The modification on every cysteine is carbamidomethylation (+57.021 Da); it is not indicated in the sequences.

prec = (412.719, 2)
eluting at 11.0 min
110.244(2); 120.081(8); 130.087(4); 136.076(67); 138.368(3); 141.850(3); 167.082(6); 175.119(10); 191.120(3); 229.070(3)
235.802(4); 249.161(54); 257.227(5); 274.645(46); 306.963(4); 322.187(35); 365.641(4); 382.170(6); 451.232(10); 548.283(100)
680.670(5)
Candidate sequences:
1) YLPEFR - very likely, 95%
PTMs: none | Explained intensity: 86% | Backbone bonds with an ion: 4 of 5 | Source protein: Uroporphyrinogen decarboxylase (UROD, P06132)
Marked peaks:
  120.081 imm. F
  136.076 imm. Y
  175.119 y1
  249.161 a2
  274.645 y4++
  322.187 y2
  451.232 y3
  548.283 y4

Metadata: Source species: Homo sapiens. The proteins had been digested by trypsin. Peptides were fragmented with HCD.